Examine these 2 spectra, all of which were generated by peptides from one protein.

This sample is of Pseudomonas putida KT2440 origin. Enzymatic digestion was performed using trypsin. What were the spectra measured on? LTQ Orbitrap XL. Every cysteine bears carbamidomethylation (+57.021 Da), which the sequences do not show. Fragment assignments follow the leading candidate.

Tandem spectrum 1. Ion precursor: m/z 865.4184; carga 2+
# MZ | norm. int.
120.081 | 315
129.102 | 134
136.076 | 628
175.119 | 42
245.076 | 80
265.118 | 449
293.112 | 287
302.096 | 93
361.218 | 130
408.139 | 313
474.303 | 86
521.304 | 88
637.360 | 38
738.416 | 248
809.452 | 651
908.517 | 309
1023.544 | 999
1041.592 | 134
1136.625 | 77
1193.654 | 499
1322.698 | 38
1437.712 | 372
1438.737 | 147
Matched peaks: 175.119 [y1 +R]; 361.218 [y3 +SV]; 474.303 [y4 +L]; 637.360 [y5 +Y]; 738.416 [y6 +T]; 809.452 [y7 +A]; 908.517 [y8 +V]; 1023.544 [y9 +D]; 1136.625 [y10 +I]; 1193.654 [y11 +G]; 1322.698 [y12 +E]; 1437.712 [y13 +D]; 293.112 [b2 +YE]; 408.139 [b3 +D]; 265.118 [a2]; 245.076 [internal ED]; 302.096 [internal DEG]; 136.076 [immonium Y]
Sequence: YEDEGIDVATYLSVR
Conf.: 99%

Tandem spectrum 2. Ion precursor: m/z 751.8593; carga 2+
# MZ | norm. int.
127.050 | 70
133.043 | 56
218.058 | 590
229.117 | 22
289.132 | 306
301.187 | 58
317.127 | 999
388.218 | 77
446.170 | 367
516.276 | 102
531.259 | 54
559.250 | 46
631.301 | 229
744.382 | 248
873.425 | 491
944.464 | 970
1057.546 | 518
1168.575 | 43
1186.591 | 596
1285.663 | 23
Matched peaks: 301.187 [y3 +GPK]; 388.218 [y4 +S]; 516.276 [y5 +Q]; 631.301 [y6 +D]; 744.382 [y7 +I]; 873.425 [y8 +E]; 944.464 [y9 +A]; 1057.546 [y10 +L]; 1186.591 [y11 +E]; 1285.663 [y12 +V]; 218.058 [b2 +CG]; 317.127 [b3 +V]; 446.170 [b4 +E]; 559.250 [b5 +L]; 1168.575 [y11-H2O]; 133.043 [a1]; 289.132 [a3]; 531.259 [a5]; 229.117 [internal VE]
Sequence: CGVELAEIDQSGPK
Conf.: 99%

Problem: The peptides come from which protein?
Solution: Glycine--tRNA ligase beta subunit (glyS, Q88RR9).

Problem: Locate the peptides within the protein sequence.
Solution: CGVELAEIDQSGPK (98-111), YEDEGIDVATYLSVR (531-545).

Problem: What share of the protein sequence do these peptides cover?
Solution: 29 of 684 residues; coverage 4%.